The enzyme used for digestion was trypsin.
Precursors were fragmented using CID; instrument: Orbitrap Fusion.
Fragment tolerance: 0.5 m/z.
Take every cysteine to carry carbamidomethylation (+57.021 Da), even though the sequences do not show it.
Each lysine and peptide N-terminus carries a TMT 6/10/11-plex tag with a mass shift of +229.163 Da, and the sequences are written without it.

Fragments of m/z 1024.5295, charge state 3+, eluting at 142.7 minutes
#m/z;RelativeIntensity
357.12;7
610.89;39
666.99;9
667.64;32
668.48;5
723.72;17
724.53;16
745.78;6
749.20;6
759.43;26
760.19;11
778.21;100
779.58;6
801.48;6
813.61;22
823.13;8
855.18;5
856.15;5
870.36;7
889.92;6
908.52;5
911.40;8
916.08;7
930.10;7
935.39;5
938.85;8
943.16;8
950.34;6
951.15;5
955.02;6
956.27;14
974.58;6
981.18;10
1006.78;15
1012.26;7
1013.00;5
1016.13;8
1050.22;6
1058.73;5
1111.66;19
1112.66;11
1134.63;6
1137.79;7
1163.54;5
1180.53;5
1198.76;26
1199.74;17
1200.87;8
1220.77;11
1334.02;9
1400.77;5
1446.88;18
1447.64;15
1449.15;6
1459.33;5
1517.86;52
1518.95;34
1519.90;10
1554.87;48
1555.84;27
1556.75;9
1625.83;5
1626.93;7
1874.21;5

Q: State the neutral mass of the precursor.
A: Subtract 1.00728 from the m/z and multiply the result by 3: 3070.567 Da.

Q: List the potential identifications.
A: M[Oxidation]LVCGEDLGLLAPCVSPIM[Oxidation]SQYK
Confidence: high, 99%

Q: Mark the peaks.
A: y11++ 778.21 | b12 1517.86 | y11 1554.87 | b9++ 610.89 | b12 isotope 1518.95 | y3 667.64 | y11 isotope 1555.84 | y8 1198.76 | b12++ 759.43 | y12++ 813.61 | y7 1111.66 | b11 1446.88 | y8 isotope 1199.74 | b9 1220.77 | y7 isotope 1112.66 | b16++ 981.18 | b10 1334.02 | y13++ 870.36 | y15++ 955.02 | b8 1163.54 | y3 isotope 668.48 | b6 935.39 | y12 1625.83 | b15 1874.21

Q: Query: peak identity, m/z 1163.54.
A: The peak at m/z 1163.54 comes from b8, that is, the first 8 residues (MLVCGEDL), charge 1+.

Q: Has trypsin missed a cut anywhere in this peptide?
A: Missed sites: 0.

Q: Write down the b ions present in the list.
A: b6, b8, b9, b10, b11, b12, b15 and b16.

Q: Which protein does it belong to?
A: 4-alpha-glucanotransferase (PAPYR_1866, A0ABQ8UTR8), residues 826 to 848.